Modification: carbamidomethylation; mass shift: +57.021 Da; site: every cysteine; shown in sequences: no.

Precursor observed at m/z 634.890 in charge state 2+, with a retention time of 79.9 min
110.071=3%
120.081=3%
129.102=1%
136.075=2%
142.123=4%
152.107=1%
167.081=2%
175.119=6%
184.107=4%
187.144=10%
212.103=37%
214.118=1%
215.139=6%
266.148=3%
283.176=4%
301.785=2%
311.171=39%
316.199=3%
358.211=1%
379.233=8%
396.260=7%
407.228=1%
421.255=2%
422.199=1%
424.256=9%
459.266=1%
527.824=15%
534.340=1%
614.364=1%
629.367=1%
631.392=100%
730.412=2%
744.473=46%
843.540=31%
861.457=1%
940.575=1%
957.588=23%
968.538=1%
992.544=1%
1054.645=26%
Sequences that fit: {"LTPNVLPLFVR": "99%"}
Mods: none | Chemical formula: C61H101N15O14 | Monoisotopic mass: 1267.7652 Da | Cleavages seen: 8 of 10 | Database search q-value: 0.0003 | From protein: Glutaminase A (SMACR_02525, A0A8S8ZQD4) | Protein's organism: Sordaria macrospora
Assigned peaks: {"631.392": "y5", "744.473": "y6", "311.171": "int. PNV", "212.103": "int. PN", "843.540": "y7", "1054.645": "y9", "957.588": "y8", "527.824": "y9^2+", "187.144": "a2", "424.256": "int. PNVL", "215.139": "b2", "175.119": "y1", "184.107": "int. PN-28", "316.199": "y5^2+", "120.081": "imm F", "421.255": "y3", "614.364": "y5-17", "534.340": "y4", "214.118": "int. NV", "358.211": "int. PLF"}

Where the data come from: The sample under study is from Sordaria macrospora. Cleavage enzyme: trypsin.